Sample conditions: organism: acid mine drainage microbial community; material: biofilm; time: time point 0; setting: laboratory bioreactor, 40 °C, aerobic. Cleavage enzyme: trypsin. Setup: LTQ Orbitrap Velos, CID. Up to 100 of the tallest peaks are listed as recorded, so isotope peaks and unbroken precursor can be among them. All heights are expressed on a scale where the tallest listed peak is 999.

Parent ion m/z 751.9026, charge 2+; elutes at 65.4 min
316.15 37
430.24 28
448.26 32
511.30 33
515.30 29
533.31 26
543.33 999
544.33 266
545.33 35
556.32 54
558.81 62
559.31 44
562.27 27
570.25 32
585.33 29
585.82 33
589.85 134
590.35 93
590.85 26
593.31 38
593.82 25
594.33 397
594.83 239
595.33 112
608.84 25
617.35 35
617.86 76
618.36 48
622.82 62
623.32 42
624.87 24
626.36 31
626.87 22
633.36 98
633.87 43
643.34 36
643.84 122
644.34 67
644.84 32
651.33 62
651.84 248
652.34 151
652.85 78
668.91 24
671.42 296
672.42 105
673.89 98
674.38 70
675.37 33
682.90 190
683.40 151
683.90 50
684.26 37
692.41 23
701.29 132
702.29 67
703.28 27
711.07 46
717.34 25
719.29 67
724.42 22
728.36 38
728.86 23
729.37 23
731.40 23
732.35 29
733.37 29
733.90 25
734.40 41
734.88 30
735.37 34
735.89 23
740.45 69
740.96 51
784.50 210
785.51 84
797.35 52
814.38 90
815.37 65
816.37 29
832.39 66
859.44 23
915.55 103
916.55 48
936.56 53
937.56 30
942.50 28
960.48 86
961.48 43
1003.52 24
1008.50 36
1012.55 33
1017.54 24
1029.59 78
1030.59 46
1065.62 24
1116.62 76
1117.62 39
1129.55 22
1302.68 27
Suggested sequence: SIDASNMLKPALSR 99%
Chemical formula: C63H111N19O21S
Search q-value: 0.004
Observed mass: 1501.791 Da
Cleavage: one end was not made by the enzyme
Ions assigned: 316.15 b3, 515.30 y9++, 543.33 y5, 544.33 y5 isotope, 545.33 y5 2nd isotope, 558.81 y10++, 559.31 y10++ isotope, 570.25 b6-H2O, 585.33 y11-H2O++, 585.82 y11-NH3++, 594.33 y11++, 594.83 y11++ isotope, 595.33 y11++ 2nd isotope, 651.84 y12++, 652.34 y12++ isotope, 652.85 y12++ 2nd isotope, 671.42 y6, 672.42 y6 isotope, 701.29 b7-H2O, 784.50 y7, 785.51 y7 isotope, 814.38 b8-H2O, 832.39 b8, 915.55 y8, 916.55 y8 isotope, 960.48 b9, 961.48 b9 isotope, 1012.55 y9-NH3, 1029.59 y9, 1030.59 y9 isotope, 1116.62 y10, 1117.62 y10 isotope, 1302.68 y12